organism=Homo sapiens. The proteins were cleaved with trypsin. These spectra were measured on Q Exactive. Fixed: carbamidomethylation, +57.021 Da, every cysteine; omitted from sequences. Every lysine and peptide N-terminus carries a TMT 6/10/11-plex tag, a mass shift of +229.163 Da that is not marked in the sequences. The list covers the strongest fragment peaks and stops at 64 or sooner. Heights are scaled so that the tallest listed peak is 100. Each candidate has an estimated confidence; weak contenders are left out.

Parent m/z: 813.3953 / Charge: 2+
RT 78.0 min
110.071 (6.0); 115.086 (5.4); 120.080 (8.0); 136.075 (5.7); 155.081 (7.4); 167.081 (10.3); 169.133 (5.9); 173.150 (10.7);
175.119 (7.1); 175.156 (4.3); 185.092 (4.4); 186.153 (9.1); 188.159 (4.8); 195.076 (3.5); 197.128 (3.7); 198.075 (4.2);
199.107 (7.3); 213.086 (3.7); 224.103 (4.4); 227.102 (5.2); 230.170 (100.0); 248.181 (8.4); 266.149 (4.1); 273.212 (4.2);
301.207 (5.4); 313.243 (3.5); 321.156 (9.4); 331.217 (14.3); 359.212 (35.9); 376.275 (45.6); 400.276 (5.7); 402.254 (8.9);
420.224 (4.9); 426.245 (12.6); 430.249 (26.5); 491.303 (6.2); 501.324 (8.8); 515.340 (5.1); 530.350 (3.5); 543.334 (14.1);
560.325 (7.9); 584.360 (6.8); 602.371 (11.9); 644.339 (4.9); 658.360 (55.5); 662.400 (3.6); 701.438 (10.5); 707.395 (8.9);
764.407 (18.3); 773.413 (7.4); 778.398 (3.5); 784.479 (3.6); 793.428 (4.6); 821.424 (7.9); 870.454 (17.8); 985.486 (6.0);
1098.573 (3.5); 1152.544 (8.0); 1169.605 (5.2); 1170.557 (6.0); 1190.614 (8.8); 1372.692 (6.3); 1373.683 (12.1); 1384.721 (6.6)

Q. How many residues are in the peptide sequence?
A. 9 residues in total.

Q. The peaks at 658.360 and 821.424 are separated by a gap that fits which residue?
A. gap=163.064; residue=tyrosine (Y); residue mass=163.063

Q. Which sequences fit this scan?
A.
1. EALDYFS[+79.9663]DK, 0.99

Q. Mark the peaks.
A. 230.170 whole tag; 658.360 b4; 376.275 y1; 359.212 b1; 430.249 b2; 764.407 precursor-H3PO4(2+); 870.454 y5-H3PO4; 331.217 a1; 543.334 b3; 402.254 a2; 707.395 y4-H3PO4; 1152.544 b8-H3PO4; 120.080 imm F; 821.424 b5; 560.325 y3-H3PO4; 491.303 y2; 985.486 y6-H3PO4; 136.075 imm Y; 1169.605 y8-H3PO4; 515.340 a3; 793.428 a5; 1098.573 y7-H3PO4

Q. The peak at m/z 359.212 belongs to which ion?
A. Ion b1 is the peak at m/z 359.212: the first residue (E), charge 1+.

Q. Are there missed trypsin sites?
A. None present.

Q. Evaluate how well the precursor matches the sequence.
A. The calculated m/z equals 813.3969; accordingly, the error equals -1.9 ppm.

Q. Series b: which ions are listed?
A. b1, b2, b3, b4 and b5.